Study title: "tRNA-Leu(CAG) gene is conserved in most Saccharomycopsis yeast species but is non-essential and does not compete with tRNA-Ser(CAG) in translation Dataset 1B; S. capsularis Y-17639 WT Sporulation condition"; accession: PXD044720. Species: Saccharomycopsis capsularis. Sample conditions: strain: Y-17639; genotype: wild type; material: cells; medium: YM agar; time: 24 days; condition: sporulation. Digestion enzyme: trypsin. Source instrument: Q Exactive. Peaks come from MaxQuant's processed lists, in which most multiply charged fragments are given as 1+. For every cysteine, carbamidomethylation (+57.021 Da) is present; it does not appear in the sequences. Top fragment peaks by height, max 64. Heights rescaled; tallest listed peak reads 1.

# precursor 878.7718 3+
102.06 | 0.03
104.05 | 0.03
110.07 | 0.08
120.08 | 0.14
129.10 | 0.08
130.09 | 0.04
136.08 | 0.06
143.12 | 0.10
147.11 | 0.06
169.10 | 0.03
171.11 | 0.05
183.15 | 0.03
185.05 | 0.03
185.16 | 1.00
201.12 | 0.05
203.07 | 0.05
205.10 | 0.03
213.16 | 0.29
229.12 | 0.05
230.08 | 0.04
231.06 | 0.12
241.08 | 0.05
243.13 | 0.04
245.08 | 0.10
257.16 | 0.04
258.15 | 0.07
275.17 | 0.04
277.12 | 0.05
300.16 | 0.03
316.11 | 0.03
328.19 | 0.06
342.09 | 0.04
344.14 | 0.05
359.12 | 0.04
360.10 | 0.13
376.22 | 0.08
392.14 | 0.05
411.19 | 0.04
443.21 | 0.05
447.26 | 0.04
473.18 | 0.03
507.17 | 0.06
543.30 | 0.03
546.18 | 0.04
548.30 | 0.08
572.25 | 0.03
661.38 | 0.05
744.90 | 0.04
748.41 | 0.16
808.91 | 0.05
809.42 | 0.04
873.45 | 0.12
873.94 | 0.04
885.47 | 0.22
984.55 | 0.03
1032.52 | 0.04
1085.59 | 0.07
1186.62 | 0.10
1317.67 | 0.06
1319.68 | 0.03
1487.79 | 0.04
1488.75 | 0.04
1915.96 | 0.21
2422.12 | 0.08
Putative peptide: VIN(+0.98)DEFGIEEGLMTTVHSITATQK
Confidence in the match: secure
Alternatives: none
Chemical formula: C114H184N28O41S
Calculated monoisotopic mass: 2633.2894 Da
Share of listed intensity explained: 88%
Bond coverage: 20 of 23
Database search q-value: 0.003
From protein: Glyceraldehyde-3-phosphate dehydrogenase (DASC09_001690, A0AAV5QDP2)
Residues: 160-183
Observed mass: 2633.294 Da
Order not shown by the fragments: V1-I2, G7-I8, G11-L12
Fragment annotation:
imm(E) 102.06
imm(M) 104.05
imm(H) 110.07
imm(F) 120.08
y(1)-H2O 129.10
y(1)-NH3 130.09
internal GI-CO 143.12
y(1) 147.11
internal GI 171.11
a(2) 185.16
internal TV 201.12
internal N(+0.98)D-CO 203.07
internal FG 205.10
b(2) 213.16
internal IN(+0.98) 229.12
internal N(+0.98)D 231.06
internal IE 243.13
internal DE 245.08
y(2)-H2O 257.16
y(2)-NH3 258.15
y(2) 275.17
internal EF 277.12
internal GIE 300.16
internal EEG 316.11
b(3) 328.19
internal N(+0.98)DE-H2O 342.09
internal IN(+0.98)D 344.14
internal N(+0.98)DE 360.10
y(3) 376.22
internal DEF 392.14
b(4) 443.21
y(4) 447.26
internal N(+0.98)DEF 507.17
y(10)++ 543.30
y(5) 548.30
b(5) 572.25
y(6) 661.38
y(7) 748.41
y(15)++ 808.91
y(16)++ 873.45
y(8) 885.47
y(9) 984.55
y(10) 1085.59
y(11) 1186.62
y(12) 1317.67
y(14) 1487.79
y(18) 1915.96
y(22) 2422.12